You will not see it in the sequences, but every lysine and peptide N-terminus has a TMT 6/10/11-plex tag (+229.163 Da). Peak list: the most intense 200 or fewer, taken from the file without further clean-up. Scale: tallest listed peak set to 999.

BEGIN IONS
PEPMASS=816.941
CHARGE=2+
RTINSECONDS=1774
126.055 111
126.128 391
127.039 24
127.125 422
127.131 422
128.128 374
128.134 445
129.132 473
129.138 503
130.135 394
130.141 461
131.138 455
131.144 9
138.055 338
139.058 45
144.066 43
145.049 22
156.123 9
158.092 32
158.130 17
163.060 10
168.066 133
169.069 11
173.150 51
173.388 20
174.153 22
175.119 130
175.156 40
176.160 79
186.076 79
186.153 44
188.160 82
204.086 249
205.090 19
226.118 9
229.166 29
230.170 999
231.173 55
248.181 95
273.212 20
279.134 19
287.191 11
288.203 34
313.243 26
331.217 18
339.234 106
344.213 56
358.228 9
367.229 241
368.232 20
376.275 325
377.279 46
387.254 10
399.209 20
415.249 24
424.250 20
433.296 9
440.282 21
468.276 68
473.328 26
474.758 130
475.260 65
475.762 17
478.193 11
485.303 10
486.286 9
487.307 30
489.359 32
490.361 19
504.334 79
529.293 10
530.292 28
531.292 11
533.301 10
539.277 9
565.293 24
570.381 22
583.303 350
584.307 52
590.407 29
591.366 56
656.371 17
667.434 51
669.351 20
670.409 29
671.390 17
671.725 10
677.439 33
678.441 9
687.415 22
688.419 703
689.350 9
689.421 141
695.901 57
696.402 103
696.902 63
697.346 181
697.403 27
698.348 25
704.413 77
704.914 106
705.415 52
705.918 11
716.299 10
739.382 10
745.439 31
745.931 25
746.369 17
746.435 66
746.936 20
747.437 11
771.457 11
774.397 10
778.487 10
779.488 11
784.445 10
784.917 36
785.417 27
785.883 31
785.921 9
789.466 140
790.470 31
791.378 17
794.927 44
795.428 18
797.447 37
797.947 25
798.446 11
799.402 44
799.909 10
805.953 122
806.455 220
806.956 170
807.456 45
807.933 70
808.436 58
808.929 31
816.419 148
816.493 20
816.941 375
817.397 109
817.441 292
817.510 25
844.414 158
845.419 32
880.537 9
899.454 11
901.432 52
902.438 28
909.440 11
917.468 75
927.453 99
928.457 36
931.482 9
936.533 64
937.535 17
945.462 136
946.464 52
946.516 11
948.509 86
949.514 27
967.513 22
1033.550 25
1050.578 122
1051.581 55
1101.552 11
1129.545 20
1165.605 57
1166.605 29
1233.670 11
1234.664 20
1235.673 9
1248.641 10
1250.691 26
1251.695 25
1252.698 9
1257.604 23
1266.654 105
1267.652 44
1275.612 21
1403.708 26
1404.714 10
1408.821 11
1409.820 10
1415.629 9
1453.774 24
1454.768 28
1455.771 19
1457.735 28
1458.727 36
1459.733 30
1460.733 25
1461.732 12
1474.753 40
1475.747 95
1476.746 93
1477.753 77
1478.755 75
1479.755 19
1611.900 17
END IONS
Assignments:
126.128 → reporter
127.125 → reporter
127.131 → reporter
128.128 → reporter
128.134 → reporter
129.132 → reporter
129.138 → reporter
130.135 → reporter
130.141 → reporter
131.138 → reporter
131.144 → reporter
230.170 → tag ion
231.173 → tag ion iso1
339.234 → a1
367.229 → b1
368.232 → b1 iso1
376.275 → y1
377.279 → y1 iso1
440.282 → a2
468.276 → b2
478.193 → int. TDNF
487.307 → y2-NH3
504.334 → y2
565.293 → b3-H2O
583.303 → b3
584.307 → b3 iso1
591.366 → y3
669.351 → a4
670.409 → y4-H2O
671.390 → y4-NH3
688.419 → y4
689.421 → y4 iso1
697.346 → b4
698.348 → b4 iso1
771.457 → y5-H2O
789.466 → y5
790.470 → y5 iso1
807.933 → precursor-H2O++
808.436 → precursor-H2O++ iso1
816.419 → a5
816.941 → precursor++
817.441 → precursor++ iso1
844.414 → b5
845.419 → b5 iso1
917.468 → a6
927.453 → b6-H2O
928.457 → b6-H2O iso1
936.533 → y6
937.535 → y6 iso1
945.462 → b6
946.464 → b6 iso1
1033.550 → y7-NH3
1050.578 → y7
1051.581 → y7 iso1
1101.552 → a8
1129.545 → b8
1165.605 → y8
1166.605 → y8 iso1
1248.641 → y9-H2O
1257.604 → b9
1266.654 → y9
1267.652 → y9 iso1
What it could be:
  HTDNFTPSQK (very strong)
Modified residues: only the fixed ones; Share of listed intensity explained: 65%; Bonds covered: 9 of 9; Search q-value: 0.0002; Measured neutral mass: 1631.867 Da

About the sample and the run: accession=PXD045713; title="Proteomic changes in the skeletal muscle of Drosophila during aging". The sample was obtained from Drosophila melanogaster. Sample details: run type: fraction series; strain: w1118; material: thorax (skeletal muscle), male; mixed conditions: age 1 week and 8 weeks; fraction: 14. Protease: trypsin. Note that the data were acquired on Orbitrap Fusion with HCD fragmentation.